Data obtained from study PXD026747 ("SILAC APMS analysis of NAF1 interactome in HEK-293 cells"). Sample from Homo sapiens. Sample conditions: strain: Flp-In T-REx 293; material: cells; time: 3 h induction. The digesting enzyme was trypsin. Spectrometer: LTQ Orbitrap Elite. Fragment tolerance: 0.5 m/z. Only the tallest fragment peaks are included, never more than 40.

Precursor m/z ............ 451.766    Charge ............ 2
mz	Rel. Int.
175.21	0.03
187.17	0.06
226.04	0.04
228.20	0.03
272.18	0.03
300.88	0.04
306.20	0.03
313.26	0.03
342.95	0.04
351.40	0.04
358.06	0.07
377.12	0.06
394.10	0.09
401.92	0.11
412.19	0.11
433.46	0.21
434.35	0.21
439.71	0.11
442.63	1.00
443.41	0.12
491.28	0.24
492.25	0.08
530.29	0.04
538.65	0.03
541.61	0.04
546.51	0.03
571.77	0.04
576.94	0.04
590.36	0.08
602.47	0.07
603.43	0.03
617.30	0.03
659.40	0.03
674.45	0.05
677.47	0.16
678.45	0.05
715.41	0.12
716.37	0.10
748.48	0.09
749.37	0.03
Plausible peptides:
1. GPASVPSVGK(+4) (confidence 0.99)
Bond coverage: 4 of 9; Organism: Homo sapiens; Observed mass: 901.517 Da; Order not shown by the fragments: G1-P2, P6-K10
Identified fragments:
| m/z | ion |
|---|---|
| 226.04 | b3 |
| 313.26 | b4 |
| 377.12 | y4-NH3 |
| 394.10 | y4 or b5-H2O |
| 412.19 | b5 |
| 442.63 | precursor-H2O++ |
| 491.28 | y5 or b6-H2O |
| 590.36 | y6 |
| 659.40 | y7-H2O |
| 677.47 | y7 |
| 678.45 | y7 isotope |
| 748.48 | y8 |
| 749.37 | y8 isotope |